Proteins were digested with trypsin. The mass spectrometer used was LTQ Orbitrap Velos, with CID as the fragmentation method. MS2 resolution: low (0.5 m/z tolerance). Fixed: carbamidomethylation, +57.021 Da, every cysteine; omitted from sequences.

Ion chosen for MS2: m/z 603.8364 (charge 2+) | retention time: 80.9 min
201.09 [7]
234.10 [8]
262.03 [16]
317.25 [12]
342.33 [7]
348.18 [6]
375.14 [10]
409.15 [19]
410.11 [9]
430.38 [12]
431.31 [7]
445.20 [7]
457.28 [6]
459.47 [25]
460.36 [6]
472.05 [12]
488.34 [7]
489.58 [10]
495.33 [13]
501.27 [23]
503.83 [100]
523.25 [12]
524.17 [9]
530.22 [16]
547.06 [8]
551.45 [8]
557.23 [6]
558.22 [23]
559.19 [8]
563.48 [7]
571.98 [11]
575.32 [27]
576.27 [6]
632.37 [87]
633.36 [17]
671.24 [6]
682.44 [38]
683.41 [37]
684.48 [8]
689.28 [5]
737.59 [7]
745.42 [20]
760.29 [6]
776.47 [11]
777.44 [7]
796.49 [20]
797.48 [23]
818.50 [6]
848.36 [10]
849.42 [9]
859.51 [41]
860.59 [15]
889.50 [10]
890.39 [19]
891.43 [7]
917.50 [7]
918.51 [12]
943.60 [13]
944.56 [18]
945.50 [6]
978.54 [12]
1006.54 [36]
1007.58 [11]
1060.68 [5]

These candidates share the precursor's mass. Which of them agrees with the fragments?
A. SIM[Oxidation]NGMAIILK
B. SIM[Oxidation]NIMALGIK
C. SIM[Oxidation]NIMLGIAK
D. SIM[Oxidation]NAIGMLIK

The peptide is SIM[Oxidation]NIMALGIK (B). Matched b and y fragment ions: 9 for A, 14 for B, 11 for C and 8 for D.

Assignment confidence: 0.90
What each peak is: b2+ 201.09; y3+ 317.25; b3+ 348.18; y4+ or y8++ 430.38; b4-NH3+ 445.20; y5+ 501.27; y9++ 503.83; b5-H2O+ 557.23; b5-NH3+ 558.22; b5-NH3+ isotope 559.19; b5+ 575.32; b5+ isotope 576.27; y6+ 632.37; y6+ isotope 633.36; b6-NH3+ 689.28; y7+ 745.42; b7-NH3+ 760.29; y8+ 859.51; y8+ isotope 860.59; b8+ 890.39; b8+ isotope 891.43; y9+ 1006.54; y9+ isotope 1007.58; b10+ 1060.68